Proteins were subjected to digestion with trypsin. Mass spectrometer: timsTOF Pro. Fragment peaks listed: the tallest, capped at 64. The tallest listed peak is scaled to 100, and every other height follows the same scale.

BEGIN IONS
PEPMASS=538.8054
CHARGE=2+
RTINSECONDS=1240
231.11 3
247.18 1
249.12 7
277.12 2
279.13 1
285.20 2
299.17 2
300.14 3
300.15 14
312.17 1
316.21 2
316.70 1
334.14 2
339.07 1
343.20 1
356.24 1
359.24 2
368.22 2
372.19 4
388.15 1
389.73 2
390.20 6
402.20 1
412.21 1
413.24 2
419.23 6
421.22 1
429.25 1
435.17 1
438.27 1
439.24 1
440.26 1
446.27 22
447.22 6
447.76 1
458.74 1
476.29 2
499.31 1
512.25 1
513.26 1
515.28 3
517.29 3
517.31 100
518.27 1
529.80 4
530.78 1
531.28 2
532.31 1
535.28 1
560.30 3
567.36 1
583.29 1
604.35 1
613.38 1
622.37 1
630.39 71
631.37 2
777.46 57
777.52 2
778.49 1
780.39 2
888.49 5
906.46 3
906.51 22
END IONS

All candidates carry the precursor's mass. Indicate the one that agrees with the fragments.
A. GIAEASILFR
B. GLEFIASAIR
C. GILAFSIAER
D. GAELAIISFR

(B)

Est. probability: 0.99
Explained peaks:
- y5, 517.31
- y6, 630.39
- y7, 777.46
- y8, 906.51
- y4, 446.27
- b3, 300.15
- internal-EF-CO, 249.12
- b4, 447.22
- internal-LEF, 390.20
- a4, 419.23
- y8-H2O, 888.49
- prec-H2O 2+, 529.80
- y3, 359.24
- internal-EF, 277.12
- y5-H2O, 499.31
- y4-NH3, 429.25